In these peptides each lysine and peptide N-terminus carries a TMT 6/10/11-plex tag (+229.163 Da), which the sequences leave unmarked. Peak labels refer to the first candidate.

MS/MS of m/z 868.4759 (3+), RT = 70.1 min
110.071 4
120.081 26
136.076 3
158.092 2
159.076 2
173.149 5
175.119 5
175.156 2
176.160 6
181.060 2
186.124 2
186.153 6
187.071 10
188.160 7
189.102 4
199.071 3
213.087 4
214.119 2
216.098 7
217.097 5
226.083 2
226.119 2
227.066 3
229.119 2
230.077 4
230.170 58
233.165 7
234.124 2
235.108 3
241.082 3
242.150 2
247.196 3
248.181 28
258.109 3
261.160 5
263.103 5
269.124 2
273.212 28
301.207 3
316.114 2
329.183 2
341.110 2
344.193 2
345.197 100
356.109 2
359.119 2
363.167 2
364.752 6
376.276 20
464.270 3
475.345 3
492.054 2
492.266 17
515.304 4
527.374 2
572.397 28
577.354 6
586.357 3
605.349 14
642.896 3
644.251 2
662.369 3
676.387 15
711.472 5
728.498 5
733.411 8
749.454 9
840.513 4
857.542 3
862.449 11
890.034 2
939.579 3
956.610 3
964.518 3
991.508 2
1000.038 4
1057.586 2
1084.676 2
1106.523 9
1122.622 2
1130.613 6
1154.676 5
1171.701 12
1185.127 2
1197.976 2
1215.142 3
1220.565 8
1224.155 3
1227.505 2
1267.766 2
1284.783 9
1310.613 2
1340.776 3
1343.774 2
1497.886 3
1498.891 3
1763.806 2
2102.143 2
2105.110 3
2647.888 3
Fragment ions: {"y1+ +K": 376.276, "y2+ +V": 475.345, "y3+ +P": 572.397, "y4+ +R": 728.498, "y4++": 364.752, "y5+ +E": 857.542, "y6+ +V": 956.610, "y7+ +Q": 1084.676, "y8+ +S": 1171.701, "y8++": 586.357, "y9+ +I": 1284.783, "y9++": 642.896, "y11+ +NV": 1497.886, "y11++": 749.454, "y15++": 964.518, "y16++ +A": 1000.038, "b1+ +N[Deamidated]": 345.197, "b2+ +F": 492.266, "b3+ +L": 605.349, "b4+ +A": 676.387, "b5+ +G": 733.411, "b6+ +E": 862.449, "b8+ +ED": 1106.523, "b9+ +N": 1220.565, "y4-NH3+": 711.472, "y5-NH3+": 840.513, "y6-NH3+": 939.579, "y8-NH3+": 1154.676, "y9-NH3+": 1267.766, "a2+": 464.270, "a3+": 577.354, "int. GE-CO": 159.076, "int. NV-CO": 186.124, "int. GE": 187.071, "int. NV": 214.119, "int. SQ": 216.098, "int. VE": 229.119, "int. DN": 230.077, "int. FL-CO": 233.165, "int. LAG": 242.150, "int. AGE": 258.109, "int. FL": 261.160, "int. GEE": 316.114, "int. ISQ": 329.183, "int. EDN-H2O": 341.110, "int. EDN": 359.119, "immonium F": 120.081, "whole tag": 230.170, "y11+ isotope": 1498.891}
Rank 1: N[Deamidated]FLAGEEDNVISQVERPVK, probability 99%
Mods: deamidation on N1; Theoretical neutral mass: 2602.4008 Da; Bonds covered: 17 of 18; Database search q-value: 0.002; Neutral mass: 2602.406 Da; Stretches of unproven order: E7-D8

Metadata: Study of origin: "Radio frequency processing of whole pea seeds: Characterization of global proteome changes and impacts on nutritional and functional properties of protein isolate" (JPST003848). Organism: Lathyrus oleraceus subsp. oleraceus. The sample: material: seed protein isolate. Digestion of the proteins employed trypsin. Acquired on Q Exactive with HCD.